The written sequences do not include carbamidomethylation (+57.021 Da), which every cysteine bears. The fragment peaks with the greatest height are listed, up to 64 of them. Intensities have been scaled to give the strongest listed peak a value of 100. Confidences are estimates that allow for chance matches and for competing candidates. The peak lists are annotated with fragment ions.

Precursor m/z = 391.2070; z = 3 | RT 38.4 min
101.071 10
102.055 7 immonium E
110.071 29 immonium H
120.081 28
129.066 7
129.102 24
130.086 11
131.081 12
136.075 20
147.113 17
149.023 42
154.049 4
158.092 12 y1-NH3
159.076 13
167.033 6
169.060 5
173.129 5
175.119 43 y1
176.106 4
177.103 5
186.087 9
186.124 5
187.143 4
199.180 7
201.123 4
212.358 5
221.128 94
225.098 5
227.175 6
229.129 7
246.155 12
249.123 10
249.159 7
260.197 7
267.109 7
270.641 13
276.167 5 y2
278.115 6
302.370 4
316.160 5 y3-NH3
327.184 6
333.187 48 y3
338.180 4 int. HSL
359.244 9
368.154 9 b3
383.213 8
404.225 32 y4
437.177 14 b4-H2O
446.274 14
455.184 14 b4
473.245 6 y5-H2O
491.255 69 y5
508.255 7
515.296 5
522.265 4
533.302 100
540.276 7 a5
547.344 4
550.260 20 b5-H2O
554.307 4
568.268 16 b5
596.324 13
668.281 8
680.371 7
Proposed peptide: TEHSLLSAGTR
Match probability: 99%
Modifications: none; Theoretical neutral mass: 1170.5993 Da; Matched intensity: 36%; Bonds covered: 8 of 10; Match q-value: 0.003; From protein: Trafficking protein particle complex subunit 10 (Trappc10, Q3TLI0); Neutral mass: 1170.599 Da

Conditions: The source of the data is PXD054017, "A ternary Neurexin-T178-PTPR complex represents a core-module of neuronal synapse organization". Species in the dataset: Mus musculus and Rattus norvegicus. Digestion of the proteins employed trypsin. The experiment used HCD for fragmentation.